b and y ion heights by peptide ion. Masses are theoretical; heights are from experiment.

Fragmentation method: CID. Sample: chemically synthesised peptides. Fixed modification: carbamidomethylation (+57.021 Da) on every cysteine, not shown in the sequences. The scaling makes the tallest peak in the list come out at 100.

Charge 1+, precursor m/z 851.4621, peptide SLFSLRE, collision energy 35
304.16 7 y2
348.19 12 b3
417.25 30 y3
435.22 12 b4
504.28 16 y4
548.31 7 b5
651.35 14 y5
704.41 100 b6
764.43 7 y6

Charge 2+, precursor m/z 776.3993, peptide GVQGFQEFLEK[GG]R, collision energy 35
285.16 6 b3
342.18 12 b4
417.26 79 y2
468.25 4 y6^2+
489.25 36 b5
532.28 6 y7^2+
546.30 100 y3
605.81 11 y8^2+
617.30 17 b6
634.33 27 y9^2+
659.38 73 y4
698.35 57 y10^2+
746.35 29 b7
747.89 49 y11^2+
806.45 88 y5
893.42 22 b8
935.49 86 y6
1006.50 25 b9
1063.55 84 y7
1135.54 22 b10
1210.62 23 y8
1267.64 66 y9
1377.68 25 b11
1395.70 4 y10

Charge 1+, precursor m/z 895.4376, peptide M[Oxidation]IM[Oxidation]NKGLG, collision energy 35
374.24 10 y4
408.16 9 b3
488.28 14 y5
522.21 15 b4
635.32 19 y6
650.30 24 b5
707.32 14 b6
748.40 18 y7
820.41 100 b7